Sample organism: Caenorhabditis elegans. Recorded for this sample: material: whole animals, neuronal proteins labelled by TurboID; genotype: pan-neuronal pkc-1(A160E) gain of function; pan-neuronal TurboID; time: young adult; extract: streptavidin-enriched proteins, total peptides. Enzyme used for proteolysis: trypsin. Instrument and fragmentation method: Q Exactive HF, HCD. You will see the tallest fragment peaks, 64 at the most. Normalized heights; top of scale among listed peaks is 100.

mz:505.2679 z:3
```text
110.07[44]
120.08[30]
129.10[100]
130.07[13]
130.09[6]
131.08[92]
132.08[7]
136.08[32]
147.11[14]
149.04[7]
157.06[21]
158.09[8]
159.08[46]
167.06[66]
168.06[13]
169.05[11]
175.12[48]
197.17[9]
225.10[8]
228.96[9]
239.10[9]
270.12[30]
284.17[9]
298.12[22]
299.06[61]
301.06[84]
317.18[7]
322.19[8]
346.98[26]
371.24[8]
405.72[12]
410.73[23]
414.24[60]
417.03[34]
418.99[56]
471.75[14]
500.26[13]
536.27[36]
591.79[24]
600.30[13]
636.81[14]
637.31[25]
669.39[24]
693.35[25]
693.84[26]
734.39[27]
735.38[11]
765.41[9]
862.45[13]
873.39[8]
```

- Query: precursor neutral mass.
  With 1.00728 as the proton mass, (m/z − 1.00728) × 3 = 1512.782 Da.

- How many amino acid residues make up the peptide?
  13 residues.

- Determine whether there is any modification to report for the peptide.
  None to report.

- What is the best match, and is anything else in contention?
  KLGESHQGNQLFR
ID confidence: near certain
Not ruled out: none

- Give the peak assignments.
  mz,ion
110.07,imm. H
120.08,imm. F
158.09,y1-NH3
175.12,y1
322.19,y2
500.26,y8++
636.81,y11++
693.35,y12++
693.84,y12++ isotope
734.39,y6
862.45,y7

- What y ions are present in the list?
  y1, y2, y6, y7, y8, y11 and y12.

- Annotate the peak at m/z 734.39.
  It is y6 at m/z 734.39: the last 6 residues (GNQLFR), charge 1+.

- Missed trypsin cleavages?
  1 (after K1).